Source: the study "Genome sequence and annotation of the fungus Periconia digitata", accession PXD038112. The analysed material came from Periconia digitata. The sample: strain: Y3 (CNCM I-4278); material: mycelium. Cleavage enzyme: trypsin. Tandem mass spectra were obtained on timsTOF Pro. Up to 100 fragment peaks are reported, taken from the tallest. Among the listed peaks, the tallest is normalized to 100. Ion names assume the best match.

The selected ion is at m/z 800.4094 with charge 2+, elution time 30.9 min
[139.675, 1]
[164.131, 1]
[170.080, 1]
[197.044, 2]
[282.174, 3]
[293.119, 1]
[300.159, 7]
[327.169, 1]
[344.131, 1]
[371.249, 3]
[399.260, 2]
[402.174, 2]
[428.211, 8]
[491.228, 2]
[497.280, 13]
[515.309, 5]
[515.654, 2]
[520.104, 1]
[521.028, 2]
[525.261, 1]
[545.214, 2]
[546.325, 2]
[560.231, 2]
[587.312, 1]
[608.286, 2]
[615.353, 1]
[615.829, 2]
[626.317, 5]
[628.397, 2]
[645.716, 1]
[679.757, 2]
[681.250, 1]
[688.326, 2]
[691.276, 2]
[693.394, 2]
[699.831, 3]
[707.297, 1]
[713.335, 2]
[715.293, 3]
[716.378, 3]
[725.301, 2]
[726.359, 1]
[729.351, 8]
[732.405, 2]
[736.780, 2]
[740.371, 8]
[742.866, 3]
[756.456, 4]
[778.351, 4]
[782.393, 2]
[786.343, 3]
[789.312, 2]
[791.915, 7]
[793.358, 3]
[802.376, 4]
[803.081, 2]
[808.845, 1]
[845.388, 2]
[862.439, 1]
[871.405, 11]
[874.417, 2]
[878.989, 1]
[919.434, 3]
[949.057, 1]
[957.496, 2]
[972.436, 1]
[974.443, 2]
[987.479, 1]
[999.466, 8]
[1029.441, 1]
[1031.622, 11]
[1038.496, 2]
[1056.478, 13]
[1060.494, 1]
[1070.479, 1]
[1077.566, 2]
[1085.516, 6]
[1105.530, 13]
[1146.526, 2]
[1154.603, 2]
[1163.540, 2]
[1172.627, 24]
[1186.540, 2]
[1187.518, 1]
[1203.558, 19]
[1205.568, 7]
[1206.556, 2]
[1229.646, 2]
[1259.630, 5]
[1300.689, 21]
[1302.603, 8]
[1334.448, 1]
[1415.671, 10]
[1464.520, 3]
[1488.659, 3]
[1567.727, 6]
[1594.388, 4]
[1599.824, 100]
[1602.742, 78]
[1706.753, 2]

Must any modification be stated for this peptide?
No reportable modification.

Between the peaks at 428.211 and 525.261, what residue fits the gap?
The spacing of 97.050 matches proline (P), whose residue mass is 97.053.

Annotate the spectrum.
- b5, 428.211
- y5, 515.309
- b6, 525.261
- y6, 628.397
- b8, 729.351
- y8, 756.456
- precursor-NH3^2+, 791.915
- b11, 972.436
- b12, 1085.516
- y12-H2O, 1154.603
- y12, 1172.627
- y13, 1229.646
- y14, 1300.689
- precursor, 1599.824

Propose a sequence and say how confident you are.
VAEAGPGFDGALPSIAK
Confidence in the match: 99%
Probably co-isolated: VSLVFGQMNEPPGAR (2+), giving b4 399.260, y5 497.280, b5 546.325, y6 626.317, b8 862.439, y8 871.405, y9 999.466, y10 1056.478, b10 1105.530